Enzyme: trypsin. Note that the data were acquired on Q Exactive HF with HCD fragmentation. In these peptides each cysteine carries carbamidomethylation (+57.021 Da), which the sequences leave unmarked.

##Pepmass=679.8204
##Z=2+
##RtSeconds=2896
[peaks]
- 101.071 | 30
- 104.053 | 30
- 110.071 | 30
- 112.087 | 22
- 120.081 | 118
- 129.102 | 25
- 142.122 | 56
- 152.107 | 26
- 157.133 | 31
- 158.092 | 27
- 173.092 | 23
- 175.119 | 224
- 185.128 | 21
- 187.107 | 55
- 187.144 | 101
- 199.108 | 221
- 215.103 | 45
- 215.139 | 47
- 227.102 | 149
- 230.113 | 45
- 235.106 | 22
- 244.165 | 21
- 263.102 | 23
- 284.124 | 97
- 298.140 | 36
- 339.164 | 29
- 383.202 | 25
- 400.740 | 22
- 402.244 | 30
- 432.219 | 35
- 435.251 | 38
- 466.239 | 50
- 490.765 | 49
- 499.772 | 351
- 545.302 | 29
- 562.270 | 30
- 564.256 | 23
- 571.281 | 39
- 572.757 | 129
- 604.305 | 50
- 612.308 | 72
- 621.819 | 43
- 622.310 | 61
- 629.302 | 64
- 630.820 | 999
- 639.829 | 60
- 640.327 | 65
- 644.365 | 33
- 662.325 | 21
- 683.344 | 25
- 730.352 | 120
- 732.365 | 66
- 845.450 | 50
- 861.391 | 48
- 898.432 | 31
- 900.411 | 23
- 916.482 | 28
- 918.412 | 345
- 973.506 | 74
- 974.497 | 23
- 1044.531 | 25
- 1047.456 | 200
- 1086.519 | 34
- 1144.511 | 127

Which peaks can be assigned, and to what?
y1 175.119, y3 466.239, y6 861.391, y7 918.412, y8 1047.456, y9 1144.511, y9(2+) 572.757, b2 215.139, b6 629.302, y1-17 158.092, y7-18 900.411, a2 187.144, int. PEG 284.124, immonium Q 101.071, immonium M 104.053, immonium R-17 112.087

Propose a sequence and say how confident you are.
LTPEGMTYYQR (99%)